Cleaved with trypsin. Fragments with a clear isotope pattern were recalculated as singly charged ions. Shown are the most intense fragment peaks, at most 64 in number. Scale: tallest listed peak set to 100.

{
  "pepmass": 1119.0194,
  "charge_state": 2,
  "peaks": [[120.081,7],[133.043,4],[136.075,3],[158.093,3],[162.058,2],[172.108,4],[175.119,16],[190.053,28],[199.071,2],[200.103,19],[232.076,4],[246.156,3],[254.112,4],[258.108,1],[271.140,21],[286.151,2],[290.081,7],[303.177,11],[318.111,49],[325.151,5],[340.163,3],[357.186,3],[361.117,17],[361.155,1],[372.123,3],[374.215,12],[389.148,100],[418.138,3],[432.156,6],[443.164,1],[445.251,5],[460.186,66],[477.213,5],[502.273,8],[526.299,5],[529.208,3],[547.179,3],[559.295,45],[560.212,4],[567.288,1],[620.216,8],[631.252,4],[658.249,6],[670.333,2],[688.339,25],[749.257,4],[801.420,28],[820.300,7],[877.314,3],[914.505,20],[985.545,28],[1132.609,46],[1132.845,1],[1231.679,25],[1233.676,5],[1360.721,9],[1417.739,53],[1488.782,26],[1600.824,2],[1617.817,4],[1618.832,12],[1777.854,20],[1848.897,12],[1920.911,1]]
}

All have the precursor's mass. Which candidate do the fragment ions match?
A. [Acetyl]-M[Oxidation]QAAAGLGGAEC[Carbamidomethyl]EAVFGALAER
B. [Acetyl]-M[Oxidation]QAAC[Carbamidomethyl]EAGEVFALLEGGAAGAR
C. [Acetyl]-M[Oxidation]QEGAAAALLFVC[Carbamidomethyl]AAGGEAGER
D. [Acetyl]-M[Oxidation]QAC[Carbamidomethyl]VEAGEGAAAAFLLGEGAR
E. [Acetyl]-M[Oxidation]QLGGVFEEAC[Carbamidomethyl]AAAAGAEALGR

Selected: B, [Acetyl]-M[Oxidation]QAAC[Carbamidomethyl]EAGEVFALLEGGAAGAR.

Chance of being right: 99%
Peak labels: 175.119 = y1 +R | 246.156 = y2 +A | 303.177 = y3 +G | 374.215 = y4 +A | 445.251 = y5 +A | 502.273 = y6 +G | 559.295 = y7 +G | 688.339 = y8 +E | 801.420 = y9 +L | 914.505 = y10 +L | 985.545 = y11 +A | 1132.609 = y12 +F | 1231.679 = y13 +V | 1360.721 = y14 +E | 1417.739 = y15 +G | 1488.782 = y16 +A | 1617.817 = y17 +E | 1777.854 = y18 +C[Carbamidomethyl] | 1848.897 = y19 +A | 190.053 = b1 +[Acetyl]-M[Oxidation] | 318.111 = b2 +Q | 389.148 = b3 +A | 460.186 = b4 +A | 620.216 = b5 +C[Carbamidomethyl] | 749.257 = b6 +E | 820.300 = b7 +A | 877.314 = b8 +G | 158.093 = y1-NH3 | 286.151 = y3-NH3 | 357.186 = y4-NH3 | 670.333 = y8-H2O | 254.112 = b2-CH4SO | 325.151 = b3-CH4SO | 372.123 = b3-NH3 | 443.164 = b4-NH3 | 162.058 = a1 | 361.155 = a3 | 172.108 = internal QA-CO | 200.103 = internal QA | 232.076 = internal AC[Carbamidomethyl] | 258.108 = internal EAG | 271.140 = internal QAA | 290.081 = internal C[Carbamidomethyl]E | 361.117 = internal AC[Carbamidomethyl]E | 418.138 = internal C[Carbamidomethyl]EAG | 432.156 = internal AAC[Carbamidomethyl]E | 120.081 = imm F | 133.043 = imm C(cam)